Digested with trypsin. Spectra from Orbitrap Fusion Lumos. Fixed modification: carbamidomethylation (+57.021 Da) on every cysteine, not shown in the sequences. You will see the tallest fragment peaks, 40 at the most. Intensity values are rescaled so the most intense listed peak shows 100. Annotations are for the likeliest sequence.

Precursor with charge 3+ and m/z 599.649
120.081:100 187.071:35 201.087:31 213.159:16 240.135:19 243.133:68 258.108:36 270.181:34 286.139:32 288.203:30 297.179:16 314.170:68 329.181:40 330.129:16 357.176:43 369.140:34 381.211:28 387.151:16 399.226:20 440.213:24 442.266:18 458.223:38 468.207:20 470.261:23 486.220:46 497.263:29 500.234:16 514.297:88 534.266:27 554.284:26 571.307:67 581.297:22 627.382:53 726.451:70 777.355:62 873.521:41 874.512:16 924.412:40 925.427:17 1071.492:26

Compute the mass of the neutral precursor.
1795.925 Da [(m/z − 1.00728) × 3].

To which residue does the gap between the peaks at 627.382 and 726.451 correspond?
Subtraction gives 99.069, which matches the residue mass of valine (V) (99.068).

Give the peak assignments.
y2 (288.203), y4 (514.297), y5 (627.382), y6 (726.451), y7 (873.521), b5 (534.266), b7 (777.355), b8 (924.412), b9 (1071.492), DLQ internal (357.176), F immonium (120.081)

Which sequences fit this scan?
HAPDLQDFFVLPELR, 99%

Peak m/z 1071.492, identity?
Peak at m/z 1071.492, assigned b9: the first 9 residues (HAPDLQDFF), charge 1+.